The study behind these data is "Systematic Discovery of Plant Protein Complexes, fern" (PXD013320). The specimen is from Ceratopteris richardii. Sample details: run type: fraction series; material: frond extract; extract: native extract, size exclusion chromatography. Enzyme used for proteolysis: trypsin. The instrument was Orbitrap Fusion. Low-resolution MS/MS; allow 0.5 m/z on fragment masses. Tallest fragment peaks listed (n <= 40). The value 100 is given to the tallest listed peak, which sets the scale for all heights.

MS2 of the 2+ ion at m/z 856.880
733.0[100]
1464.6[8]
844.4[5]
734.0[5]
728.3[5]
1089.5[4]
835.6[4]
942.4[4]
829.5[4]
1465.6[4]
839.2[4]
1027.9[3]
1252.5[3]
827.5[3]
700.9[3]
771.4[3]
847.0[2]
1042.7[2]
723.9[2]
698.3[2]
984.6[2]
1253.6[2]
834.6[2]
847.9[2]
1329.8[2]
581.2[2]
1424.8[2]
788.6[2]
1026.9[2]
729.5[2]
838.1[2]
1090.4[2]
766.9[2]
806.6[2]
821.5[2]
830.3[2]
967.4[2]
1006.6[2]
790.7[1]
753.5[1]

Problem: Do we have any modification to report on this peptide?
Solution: Yes, it is modified: oxidation on M12.

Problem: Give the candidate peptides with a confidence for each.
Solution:
* TFPDYFDVFESM[Oxidation]AK: near certain, 99%

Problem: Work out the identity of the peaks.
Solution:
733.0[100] y12^2
1464.6[8] y12
844.4[5] ?
734.0[5] ?
728.3[5] y6
1089.5[4] y9
835.6[4] ?
942.4[4] y8
829.5[4] ?
1465.6[4] y12 M+1
839.2[4] ?
1027.9[3] ?
1252.5[3] y10
827.5[3] y7
700.9[3] ?
771.4[3] b6
847.0[2] ?
1042.7[2] ?
723.9[2] y12-18^2
698.3[2] ?
984.6[2] ?
1253.6[2] y10 M+1
834.6[2] ?
847.9[2] ?
1329.8[2] ?
581.2[2] y5
1424.8[2] ?
788.6[2] ?
1026.9[2] ?
729.5[2] y6 M+1
838.1[2] ?
1090.4[2] y9 M+1
766.9[2] ?
806.6[2] ?
821.5[2] ?
830.3[2] ?
967.4[2] ?
1006.6[2] ?
790.7[1] ?
753.5[1] ?

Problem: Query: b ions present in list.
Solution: b6.

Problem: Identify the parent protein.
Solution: 3-phosphoshikimate 1-carboxyvinyltransferase (KP509_01G111800, A0A8T2VGE4), residues 507 to 520.